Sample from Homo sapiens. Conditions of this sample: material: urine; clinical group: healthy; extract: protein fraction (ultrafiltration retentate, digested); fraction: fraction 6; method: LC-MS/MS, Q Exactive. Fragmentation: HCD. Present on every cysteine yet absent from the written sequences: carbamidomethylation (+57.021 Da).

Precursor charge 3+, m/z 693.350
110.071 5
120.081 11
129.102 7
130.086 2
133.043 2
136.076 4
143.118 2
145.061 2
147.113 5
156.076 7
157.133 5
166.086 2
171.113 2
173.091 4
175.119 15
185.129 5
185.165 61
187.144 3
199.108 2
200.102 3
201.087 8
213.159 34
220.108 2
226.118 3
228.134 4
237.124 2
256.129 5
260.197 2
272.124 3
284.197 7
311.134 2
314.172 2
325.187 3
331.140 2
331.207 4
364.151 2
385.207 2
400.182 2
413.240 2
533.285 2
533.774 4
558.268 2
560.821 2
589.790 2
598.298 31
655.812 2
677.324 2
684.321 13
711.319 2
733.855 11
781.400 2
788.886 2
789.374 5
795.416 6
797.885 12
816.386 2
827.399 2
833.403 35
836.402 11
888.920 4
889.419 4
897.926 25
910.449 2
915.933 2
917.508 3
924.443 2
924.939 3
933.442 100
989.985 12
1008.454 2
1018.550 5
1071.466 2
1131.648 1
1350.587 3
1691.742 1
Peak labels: 175.119 is y1+ +R | 533.285 is y4+ +CVV | 795.416 is y6+ +YV | 910.449 is y7+ +D | 533.774 is y8++ +R | 598.298 is y9++ +E | 655.812 is y10++ +D | 684.321 is y11++ +G | 733.855 is y12++ +V | 797.885 is y13++ +Q | 833.403 is y14++ +A | 897.926 is y15++ +E | 933.442 is y16++ +A | 989.985 is y17++ +L | 213.159 is b2+ +VL | 284.197 is b3+ +A | 413.240 is b4+ +E | 589.790 is y9-NH3++ | 788.886 is y13-H2O++ | 789.374 is y13-NH3++ | 888.920 is y15-H2O++ | 889.419 is y15-NH3++ | 924.443 is y16-H2O++ | 924.939 is y16-NH3++ | 185.165 is a2+ | 157.133 is int. LA-CO | 173.091 is int. AE-CO | 185.129 is int. LA | 200.102 is int. AQ | 201.087 is int. AE | 228.134 is int. QV | 272.124 is int. AEA | 314.172 is int. LAE | 385.207 is int. LAEA | 400.182 is int. AEAQ | 133.043 is immonium C(cam) | 136.076 is immonium Y
Best match: VLAEAQVGDERDYVCVVR (0.99)
Mods: only the fixed ones
Calculated mass: 2077.0262 Da
Bonds covered: 14 of 17
Protein: Basal cell adhesion molecule (BCAM, P50895)
Species: Homo sapiens
Precursor neutral mass: 2077.028 Da
Order not fixed by the main ion series: Y13-V14, C15-V17